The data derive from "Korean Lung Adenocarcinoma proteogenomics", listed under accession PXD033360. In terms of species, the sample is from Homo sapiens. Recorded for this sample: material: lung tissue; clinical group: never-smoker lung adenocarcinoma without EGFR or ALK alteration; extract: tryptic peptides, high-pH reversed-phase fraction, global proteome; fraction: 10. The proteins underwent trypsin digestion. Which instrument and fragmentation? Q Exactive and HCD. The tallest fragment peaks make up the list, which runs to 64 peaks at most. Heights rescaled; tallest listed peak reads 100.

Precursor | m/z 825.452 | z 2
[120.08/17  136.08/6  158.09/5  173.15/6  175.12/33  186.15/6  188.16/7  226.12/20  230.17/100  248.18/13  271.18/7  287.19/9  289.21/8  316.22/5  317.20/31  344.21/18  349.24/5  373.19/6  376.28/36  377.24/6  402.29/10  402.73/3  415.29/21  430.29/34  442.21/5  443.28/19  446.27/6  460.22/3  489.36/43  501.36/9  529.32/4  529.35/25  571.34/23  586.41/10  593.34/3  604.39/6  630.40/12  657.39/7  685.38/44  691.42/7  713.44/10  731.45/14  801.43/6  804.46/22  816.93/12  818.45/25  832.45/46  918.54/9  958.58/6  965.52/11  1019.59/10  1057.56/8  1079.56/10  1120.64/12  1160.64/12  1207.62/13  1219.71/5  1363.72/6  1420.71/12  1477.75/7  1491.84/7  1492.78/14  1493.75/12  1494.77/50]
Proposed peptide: (tmt)-GGVQNFPQFSALR
Est. probability: 99%
Modified residues: a TMT 6/10/11-plex tag on the N-terminus | Calculated mass: 1648.8888 Da | Backbone bonds with an ion: 9 of 12 | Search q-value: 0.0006 | Neutral mass: 1648.889 Da | Order taken from the database: P7-Q8, S10-L12
What each peak is: cleaved tag (230.17) | b6 (832.45) | b5 (685.38) | y1 (175.12) | y7 (818.45) | b4 (571.34) | a6 (804.46) | a3 (415.29) | b3 (443.28) | b2 (344.21) | imm F (120.08) | y10 (1207.62) | precursor-NH3^2 (816.93) | y8 (965.52) | y9 (1079.56) | b1 (287.19) | b8 (1057.56) | y2-NH3 (271.18) | a5 (657.39) | y4 (446.27) | y12 (1363.72) | y7-NH3 (801.43) | internal FPQ (373.19) | a2 (316.22) | y1-NH3 (158.09) | internal PQFS (460.22) | y5 (593.34)